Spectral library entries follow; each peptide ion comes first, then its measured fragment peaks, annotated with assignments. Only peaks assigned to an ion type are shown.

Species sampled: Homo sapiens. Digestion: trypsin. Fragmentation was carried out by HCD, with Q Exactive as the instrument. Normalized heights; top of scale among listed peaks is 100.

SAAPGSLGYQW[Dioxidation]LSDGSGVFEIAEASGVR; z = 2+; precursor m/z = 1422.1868
    m=224.103;h=13 internal PGS-H2O
    m=242.115;h=30 internal PGS
    m=412.220;h=8 internal PGSLG
    m=418.240;h=7 y4
    m=489.277;h=48 y5
    m=618.320;h=35 y6
    m=689.362;h=58 y7
    m=802.447;h=40 y8
    m=931.493;h=10 y9
    m=1078.552;h=33 y10
    m=1177.614;h=9 y11
    m=1234.645;h=23 y12
    m=1307.615;h=12 y25^2+
    m=1321.676;h=25 y13
    m=1378.704;h=100 y14
    m=1493.723;h=14 y15
    m=1580.766;h=77 y16
    m=1693.852;h=75 y17
    m=1893.885;h=11 y18-H2O
    m=1911.895;h=28 y18
    m=2260.054;h=32 y21
Conf.: 0.90

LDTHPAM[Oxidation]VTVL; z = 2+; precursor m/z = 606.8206
    m=86.098;h=100 immonium L/I
    m=104.054;h=2 immonium M
    m=110.072;h=25 immonium H
    m=132.103;h=8 y1
    m=201.124;h=17 a2
    m=229.119;h=6 b2
    m=231.171;h=8 y2
    m=316.134;h=7 internal PAM[Oxidation]
    m=318.160;h=2 b6^2+
    m=391.681;h=19 b7^2+
    m=415.203;h=2 internal PAM[Oxidation]V
    m=439.228;h=7 a4
    m=467.229;h=13 b4
    m=482.732;h=5 b9-H2O^2+
    m=516.253;h=2 internal PAM[Oxidation]VT
    m=635.320;h=9 b6
    m=718.351;h=2 b7-CH4SO
    m=782.352;h=12 b7
    m=881.420;h=5 b8
    m=964.459;h=9 b9-H2O
Conf.: 0.99

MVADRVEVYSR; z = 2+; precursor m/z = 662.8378
    m=102.056;h=2 immonium E
    m=104.054;h=33 immonium M
    m=136.076;h=37 immonium Y
    m=143.119;h=4 internal VA-CO
    m=157.109;h=5 y1-H2O
    m=158.092;h=13 y1-NH3
    m=171.113;h=4 internal VA
    m=175.120;h=81 y1
    m=187.073;h=2 internal AD
    m=201.125;h=9 internal VE-CO
    m=203.122;h=100 a2
    m=229.119;h=15 internal VE
    m=231.117;h=31 b2
    m=245.125;h=18 y2-NH3
    m=262.152;h=8 y2
    m=302.155;h=7 b3
    m=408.188;h=8 y3-NH3
    m=425.216;h=15 y3
    m=446.237;h=10 y7-NH3^2+
    m=454.753;h=79 y7^2+
    m=512.263;h=2 y8^2+
    m=524.286;h=19 y4
    m=547.786;h=5 y9^2+
    m=573.282;h=7 b5
    m=597.319;h=2 y10^2+
    m=653.328;h=16 y5
    m=653.835;h=17 p-H2O^2+
    m=654.331;h=23 p-NH3^2+
    m=752.394;h=16 y6
    m=773.398;h=6 a7
    m=801.394;h=27 b7
    m=872.471;h=5 a8
    m=891.469;h=4 y7-NH3
    m=900.461;h=11 b8
    m=1006.503;h=12 y8-NH3
    m=1035.526;h=8 a9
    m=1063.535;h=7 b9
    m=1077.539;h=35 y9-NH3
    m=1122.561;h=4 a10
    m=1150.565;h=5 b10
    m=1176.601;h=6 y10-NH3
Conf.: 0.99

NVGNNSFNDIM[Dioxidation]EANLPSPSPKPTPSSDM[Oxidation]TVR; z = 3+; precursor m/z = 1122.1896
    m=254.115;h=6 b3-NH3
    m=271.141;h=13 b3
    m=274.188;h=5 y2
    m=286.116;h=5 internal GNN
    m=293.081;h=20 internal M[Dioxidation]E
    m=299.172;h=4 internal ANL
    m=364.116;h=7 internal M[Dioxidation]EA
    m=369.179;h=13 internal PSPS
    m=373.150;h=4 internal GNNS
    m=377.150;h=10 internal FND
    m=385.183;h=11 b4
    m=392.150;h=4 internal DIM[Dioxidation]
    m=410.241;h=6 internal PSPK
    m=458.273;h=32 y4-CH4SO
    m=478.159;h=11 internal M[Dioxidation]EAN
    m=482.202;h=11 b5-NH3
    m=499.226;h=12 b5
    m=506.194;h=11 internal NDIM[Dioxidation]
    m=522.271;h=27 y4
    m=569.233;h=11 b6-NH3
    m=586.261;h=4 b6
    m=594.326;h=22 internal PSPSPK
    m=666.338;h=18 y12^2+
    m=726.383;h=18 y14-CH4SO^2+
    m=749.385;h=4 y14-H2O^2+
    m=758.381;h=35 y14^2+
    m=801.899;h=13 y15^2+
    m=818.425;h=43 y16-CH4SO^2+
    m=844.421;h=34 y8-CH4SO
    m=850.421;h=100 y16^2+
    m=906.972;h=24 y17^2+
    m=908.421;h=34 y8
    m=963.991;h=19 y18^2+
    m=967.505;h=13 y19-CH4SO^2+
    m=999.503;h=16 y19^2+
    m=1042.525;h=79 y10-CH4SO
    m=1064.033;h=12 y20^2+
    m=1064.539;h=20 y20^2+ iso1
    m=1106.521;h=81 y10
    m=1113.545;h=18 y21-CH4SO^2+
    m=1145.543;h=37 y21^2+
    m=1202.087;h=26 y22^2+
    m=1227.607;h=5 y23-CH4SO^2+
    m=1259.616;h=28 y23^2+
    m=1267.677;h=27 y12-CH4SO
    m=1284.621;h=17 y24-CH4SO^2+
    m=1316.620;h=23 y24^2+
    m=1331.667;h=28 y12
    m=1358.152;h=6 y25-CH4SO^2+
    m=1390.145;h=13 y25^2+
    m=1418.717;h=10 y13
    m=1433.680;h=13 y26^2+
    m=1451.750;h=23 y14-CH4SO
    m=1515.757;h=21 y14
    m=1537.216;h=5 b29-H2O^2+
    m=1699.833;h=38 y16
Conf.: 0.90